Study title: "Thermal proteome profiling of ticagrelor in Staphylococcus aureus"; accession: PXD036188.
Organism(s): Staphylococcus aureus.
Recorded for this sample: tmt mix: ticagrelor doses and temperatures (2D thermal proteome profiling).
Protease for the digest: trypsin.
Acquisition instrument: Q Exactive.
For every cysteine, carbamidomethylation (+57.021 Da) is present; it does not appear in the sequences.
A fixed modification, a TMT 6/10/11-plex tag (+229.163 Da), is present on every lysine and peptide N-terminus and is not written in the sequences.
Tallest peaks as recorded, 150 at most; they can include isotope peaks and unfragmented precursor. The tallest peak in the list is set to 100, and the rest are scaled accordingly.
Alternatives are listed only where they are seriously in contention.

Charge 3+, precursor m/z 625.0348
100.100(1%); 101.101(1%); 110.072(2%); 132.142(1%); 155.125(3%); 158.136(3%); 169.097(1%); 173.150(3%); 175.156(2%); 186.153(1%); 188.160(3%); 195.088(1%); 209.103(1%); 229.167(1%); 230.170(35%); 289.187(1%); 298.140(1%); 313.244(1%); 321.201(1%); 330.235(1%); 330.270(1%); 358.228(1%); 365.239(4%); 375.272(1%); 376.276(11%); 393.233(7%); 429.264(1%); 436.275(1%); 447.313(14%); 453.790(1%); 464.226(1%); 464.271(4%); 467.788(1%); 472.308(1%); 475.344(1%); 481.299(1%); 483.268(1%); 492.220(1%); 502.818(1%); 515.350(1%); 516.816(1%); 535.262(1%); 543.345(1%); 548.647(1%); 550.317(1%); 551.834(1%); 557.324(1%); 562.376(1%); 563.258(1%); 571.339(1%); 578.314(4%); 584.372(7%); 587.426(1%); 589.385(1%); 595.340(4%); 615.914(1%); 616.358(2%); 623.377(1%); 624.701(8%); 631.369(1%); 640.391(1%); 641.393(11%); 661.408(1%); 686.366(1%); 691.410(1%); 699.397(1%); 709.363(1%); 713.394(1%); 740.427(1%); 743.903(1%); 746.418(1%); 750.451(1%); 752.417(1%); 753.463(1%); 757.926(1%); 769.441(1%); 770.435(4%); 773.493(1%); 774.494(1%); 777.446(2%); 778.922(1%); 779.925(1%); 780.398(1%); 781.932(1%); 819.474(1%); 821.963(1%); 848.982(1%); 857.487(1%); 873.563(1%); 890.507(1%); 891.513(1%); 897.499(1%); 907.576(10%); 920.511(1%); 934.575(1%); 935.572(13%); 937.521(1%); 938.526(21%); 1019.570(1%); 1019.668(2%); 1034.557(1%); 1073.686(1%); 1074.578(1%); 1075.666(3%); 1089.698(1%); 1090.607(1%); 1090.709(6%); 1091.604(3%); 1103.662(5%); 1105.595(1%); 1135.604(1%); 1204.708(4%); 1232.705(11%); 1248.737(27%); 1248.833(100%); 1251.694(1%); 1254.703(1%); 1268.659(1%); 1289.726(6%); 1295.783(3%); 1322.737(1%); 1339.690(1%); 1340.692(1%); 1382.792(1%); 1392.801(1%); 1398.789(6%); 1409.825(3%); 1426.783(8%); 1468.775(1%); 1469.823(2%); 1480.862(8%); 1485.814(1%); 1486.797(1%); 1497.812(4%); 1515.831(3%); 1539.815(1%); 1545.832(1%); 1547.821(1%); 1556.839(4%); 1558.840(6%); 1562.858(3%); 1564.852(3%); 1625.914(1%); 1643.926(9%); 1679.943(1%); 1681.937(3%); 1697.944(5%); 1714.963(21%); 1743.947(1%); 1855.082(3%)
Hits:
  YANKPAEGHAK	99%
Modified residues: only the fixed ones | Backbone bonds with an ion: 10 of 10 | Protein: Large ribosomal subunit protein uL3 (rplC, P60448) | Position in protein: 68-78 | Precursor neutral mass: 1872.083 Da
Explained peaks: 376.28 [y1]; 447.31 [y2]; 584.37 [y3]; 641.39 [y4]; 321.20 [y4(2+)]; 770.44 [y5]; 938.53 [y7]; 1295.78 [y8]; 1409.83 [y9]; 1480.86 [y10]; 393.23 [b1]; 464.27 [b2]; 578.31 [b3]; 935.57 [b4]; 516.82 [b5(2+)]; 1103.66 [b6]; 1232.71 [b7]; 1289.73 [b8]; 1426.78 [b9]; 1497.81 [b10]; 920.51 [y7-H2O]; 1392.80 [y9-NH3]; 365.24 [a1]; 436.28 [a2]; 550.32 [a3]; 907.58 [a4]; 1075.67 [a6]; 1204.71 [a7]; 1398.79 [a9]; 1469.82 [a10]; 298.14 [int(PAE)]; 492.22 [int(PAEGH)]; 543.35 [int(ANK)]; 563.26 [int(PAEGHA)]; 110.07 [imm. H]; 230.17 [whole tag]